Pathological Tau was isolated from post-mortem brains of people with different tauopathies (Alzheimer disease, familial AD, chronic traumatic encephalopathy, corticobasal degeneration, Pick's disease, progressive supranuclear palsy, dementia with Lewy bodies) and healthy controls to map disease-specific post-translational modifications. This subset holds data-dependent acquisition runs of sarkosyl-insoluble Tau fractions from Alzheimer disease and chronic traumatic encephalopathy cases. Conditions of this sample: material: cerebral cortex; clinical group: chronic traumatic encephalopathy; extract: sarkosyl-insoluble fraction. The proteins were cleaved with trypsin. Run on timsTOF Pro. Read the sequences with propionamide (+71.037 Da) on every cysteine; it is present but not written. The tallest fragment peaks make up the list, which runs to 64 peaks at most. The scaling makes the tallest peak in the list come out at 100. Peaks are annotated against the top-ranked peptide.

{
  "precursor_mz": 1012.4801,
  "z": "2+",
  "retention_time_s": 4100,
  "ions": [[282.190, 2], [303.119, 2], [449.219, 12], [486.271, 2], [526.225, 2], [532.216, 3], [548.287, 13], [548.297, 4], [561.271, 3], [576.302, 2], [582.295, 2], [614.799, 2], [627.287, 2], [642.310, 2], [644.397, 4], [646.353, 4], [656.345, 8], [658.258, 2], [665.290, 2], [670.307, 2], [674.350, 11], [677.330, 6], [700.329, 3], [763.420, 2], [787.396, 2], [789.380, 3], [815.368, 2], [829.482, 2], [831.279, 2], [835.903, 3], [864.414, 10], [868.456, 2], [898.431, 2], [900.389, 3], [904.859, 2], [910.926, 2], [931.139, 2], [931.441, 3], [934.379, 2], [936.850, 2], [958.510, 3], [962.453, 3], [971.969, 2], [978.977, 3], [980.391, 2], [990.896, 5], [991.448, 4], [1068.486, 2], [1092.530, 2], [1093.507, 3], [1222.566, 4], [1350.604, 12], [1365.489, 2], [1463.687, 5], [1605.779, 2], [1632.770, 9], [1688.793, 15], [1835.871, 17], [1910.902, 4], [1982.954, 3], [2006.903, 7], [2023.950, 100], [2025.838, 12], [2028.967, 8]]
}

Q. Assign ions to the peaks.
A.
y(3)+: 449.219
y(4)+: 548.287
b(6)+: 561.271
a(7)+: 646.353
b(7)-H2O+: 656.345
b(7)+: 674.350
y(5)+: 677.330
y(14)-H2O++: 835.903
y(10)+: 1350.604
y(11)+: 1463.687
y(14)+: 1688.793
y(15)+: 1835.871
precursor+: 2023.950

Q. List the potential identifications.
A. TSFGPALEETQWEVCQK (confidence 0.99)

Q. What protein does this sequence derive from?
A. Leucine zipper putative tumor suppressor 1 (LZTS1, Q9Y250), residues 371 to 387.

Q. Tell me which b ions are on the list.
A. b6 and b7.